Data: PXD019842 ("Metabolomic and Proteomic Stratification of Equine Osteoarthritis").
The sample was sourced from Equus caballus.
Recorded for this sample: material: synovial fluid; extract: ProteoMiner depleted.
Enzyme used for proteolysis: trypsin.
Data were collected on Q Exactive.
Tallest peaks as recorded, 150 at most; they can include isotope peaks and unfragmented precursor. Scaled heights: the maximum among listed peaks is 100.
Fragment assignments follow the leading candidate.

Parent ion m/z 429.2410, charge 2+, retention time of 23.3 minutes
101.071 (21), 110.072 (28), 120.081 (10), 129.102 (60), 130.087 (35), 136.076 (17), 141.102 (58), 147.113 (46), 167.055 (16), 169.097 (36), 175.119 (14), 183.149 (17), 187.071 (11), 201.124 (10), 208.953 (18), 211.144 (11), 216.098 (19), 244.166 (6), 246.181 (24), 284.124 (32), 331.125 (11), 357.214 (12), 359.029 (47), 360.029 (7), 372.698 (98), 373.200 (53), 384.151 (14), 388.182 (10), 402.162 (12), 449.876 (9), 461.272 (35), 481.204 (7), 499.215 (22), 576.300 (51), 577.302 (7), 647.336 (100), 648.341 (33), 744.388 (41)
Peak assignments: 101.071 immonium Q | 129.102 y1-H2O | 130.087 y1-NH3 | 141.102 int. PA-CO | 147.113 y1 | 169.097 int. PA | 183.149 a2 | 187.071 int. AD | 211.144 b2 | 216.098 int. SQ | 246.181 y2 | 284.124 int. PAD | 331.125 int. DSQ | 357.214 y3-NH3 | 372.698 y7 2+ | 373.200 y7 2+ isotope | 402.162 int. ADSQ | 461.272 y4 | 499.215 int. PADSQ | 576.300 y5 | 577.302 y5 isotope | 647.336 y6 | 648.341 y6 isotope | 744.388 y7
Candidates, best first:
* LPADSQVK	0.99
PTMs: none
Theoretical neutral mass: 856.4654 Da
Precursor mass error: +2.3 ppm
Matched intensity: 80%
Bonds covered: 6 of 7
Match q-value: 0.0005
Measured neutral mass: 856.467 Da
Residues whose order the peaks leave open: S5-Q6